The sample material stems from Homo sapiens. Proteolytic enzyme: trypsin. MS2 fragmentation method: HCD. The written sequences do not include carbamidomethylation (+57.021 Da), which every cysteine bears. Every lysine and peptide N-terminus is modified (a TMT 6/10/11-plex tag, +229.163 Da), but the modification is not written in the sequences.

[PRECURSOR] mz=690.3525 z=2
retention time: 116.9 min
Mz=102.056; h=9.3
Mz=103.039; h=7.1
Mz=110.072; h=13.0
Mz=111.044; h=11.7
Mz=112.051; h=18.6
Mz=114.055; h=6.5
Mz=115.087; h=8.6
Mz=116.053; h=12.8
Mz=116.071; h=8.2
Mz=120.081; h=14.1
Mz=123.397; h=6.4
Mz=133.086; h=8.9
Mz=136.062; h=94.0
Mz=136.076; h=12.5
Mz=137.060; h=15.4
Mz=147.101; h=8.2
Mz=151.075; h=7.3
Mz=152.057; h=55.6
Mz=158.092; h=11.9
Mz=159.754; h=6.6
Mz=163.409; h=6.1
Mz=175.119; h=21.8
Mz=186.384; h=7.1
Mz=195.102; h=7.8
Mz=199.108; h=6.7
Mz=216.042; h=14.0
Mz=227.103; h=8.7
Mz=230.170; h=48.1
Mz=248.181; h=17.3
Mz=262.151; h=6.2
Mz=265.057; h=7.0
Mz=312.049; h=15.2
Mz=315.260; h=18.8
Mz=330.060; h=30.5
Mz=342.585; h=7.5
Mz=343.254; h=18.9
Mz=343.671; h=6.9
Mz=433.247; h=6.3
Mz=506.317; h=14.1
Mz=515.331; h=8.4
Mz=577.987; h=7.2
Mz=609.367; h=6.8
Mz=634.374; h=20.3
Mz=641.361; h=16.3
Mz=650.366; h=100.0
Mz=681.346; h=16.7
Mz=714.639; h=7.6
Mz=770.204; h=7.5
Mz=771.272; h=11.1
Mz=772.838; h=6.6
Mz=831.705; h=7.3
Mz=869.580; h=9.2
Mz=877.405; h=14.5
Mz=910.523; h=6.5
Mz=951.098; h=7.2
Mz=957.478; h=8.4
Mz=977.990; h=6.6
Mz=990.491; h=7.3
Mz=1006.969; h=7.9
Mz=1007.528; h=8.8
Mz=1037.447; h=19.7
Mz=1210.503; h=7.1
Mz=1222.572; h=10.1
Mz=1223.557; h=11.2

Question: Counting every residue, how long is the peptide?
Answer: Its length is 8 residues.

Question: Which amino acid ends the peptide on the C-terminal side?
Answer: Arginine, R.

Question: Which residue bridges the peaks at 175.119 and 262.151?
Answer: The residue mass of serine (S) is 87.032, which matches the gap of 87.032.

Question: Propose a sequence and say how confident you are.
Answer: IYQY[+79.9663]IQSR
Certainty: 99%

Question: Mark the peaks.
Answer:
ion	m/z
Y immonium	136.076
y1-NH3+	158.092
y1+	175.119
Y(ph) immonium	216.042
tag ion	230.170
y2+	262.151
a1+	315.260
b1+	343.254
b2+	506.317
b3+	634.374
parent-H3PO4++	641.361
parent-H2O++	681.346
b4+	877.405
b5+	990.491
y7+	1037.447

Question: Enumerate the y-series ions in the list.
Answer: y1, y2 and y7.

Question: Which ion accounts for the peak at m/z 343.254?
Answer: Peak at m/z 343.254, assigned b1+: the first residue (I), charge 1+.

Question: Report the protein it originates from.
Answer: Dual specificity tyrosine-phosphorylation-regulated kinase 1A (DYRK1A, Q13627), residues 318 to 325 (not unique: other genes encoding it, 1).